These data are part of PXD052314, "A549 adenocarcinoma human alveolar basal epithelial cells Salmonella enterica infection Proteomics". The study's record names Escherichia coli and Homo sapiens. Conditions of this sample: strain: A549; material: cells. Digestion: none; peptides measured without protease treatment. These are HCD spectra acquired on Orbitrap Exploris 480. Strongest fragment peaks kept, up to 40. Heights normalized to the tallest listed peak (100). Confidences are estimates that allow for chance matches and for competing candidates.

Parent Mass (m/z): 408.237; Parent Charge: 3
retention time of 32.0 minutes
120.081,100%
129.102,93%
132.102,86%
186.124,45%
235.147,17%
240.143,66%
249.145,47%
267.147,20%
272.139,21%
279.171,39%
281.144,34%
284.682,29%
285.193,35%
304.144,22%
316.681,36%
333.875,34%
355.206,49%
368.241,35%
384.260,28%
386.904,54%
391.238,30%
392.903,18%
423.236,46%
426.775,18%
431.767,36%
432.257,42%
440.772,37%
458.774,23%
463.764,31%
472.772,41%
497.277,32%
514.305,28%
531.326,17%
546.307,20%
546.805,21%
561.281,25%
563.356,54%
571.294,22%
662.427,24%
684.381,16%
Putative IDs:
1. RM[Oxidation]KEVGKVFL [very strong]
Calculated mass: 1221.6904 Da | Intensity explained: 49% | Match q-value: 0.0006 | Residues the ladder does not order: R1-M2, K3-E4, G6-K7
Assignments:
132.10: y1
279.17: y2
563.36: y5
662.43: y6
304.14: b2
561.28: b4
281.14: b4²⁺
423.24: b7²⁺
472.77: b8²⁺
546.31: b9²⁺
368.24: b3-CH4SO
272.14: b4-H2O²⁺
463.76: b8-H2O²⁺
386.90: precursor-CH4SO³⁺
285.19: int(VGK)
384.26: int(VGKV)
120.08: F immonium
546.81: b9²⁺ M+1